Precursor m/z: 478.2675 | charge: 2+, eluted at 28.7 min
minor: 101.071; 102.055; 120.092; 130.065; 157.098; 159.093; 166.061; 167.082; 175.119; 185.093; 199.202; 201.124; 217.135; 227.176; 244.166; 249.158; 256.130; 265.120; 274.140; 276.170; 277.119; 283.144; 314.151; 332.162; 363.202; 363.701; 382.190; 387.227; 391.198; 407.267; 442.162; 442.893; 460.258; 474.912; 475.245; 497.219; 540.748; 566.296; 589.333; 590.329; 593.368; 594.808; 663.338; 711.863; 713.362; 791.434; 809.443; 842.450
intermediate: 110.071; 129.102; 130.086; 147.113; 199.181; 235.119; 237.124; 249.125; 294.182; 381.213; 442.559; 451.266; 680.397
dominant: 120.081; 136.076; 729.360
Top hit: LIYDYIR
Match confidence: high, 85%
Not ruled out: something else, very low, 15%
Formula: C46H70N10O12 | Explained intensity: 23% | Backbone bonds with an ion: 5 of 6 | Measured neutral mass: 954.520 Da
Assignments: 136.076 is imm(Y); 175.119 is y1; 199.181 is a2; 227.176 is b2; 442.162 is internal YDY; 451.266 is y3; 566.296 is y4; 729.360 is y5; 842.450 is y6
Apparently also in the isolation window: FESSVLFK [z=2] - 147.113 is y1; 277.119 is b2; 294.182 is y2; 407.267 is y3; 593.368 is y5; 663.338 is b6; 680.397 is y6; 809.443 is y7

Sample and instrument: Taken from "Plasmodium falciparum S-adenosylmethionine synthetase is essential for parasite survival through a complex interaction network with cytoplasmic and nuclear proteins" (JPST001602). Experimental condition: organism: Plasmodium falciparum; strain: NF54; extract: streptavidin pull-down of biotinylated proteins; method: nanoLC-MS/MS Orbitrap Exploris 480 DDA positive mode. The peptides result from digestion with trypsin. Precursors were fragmented using HCD.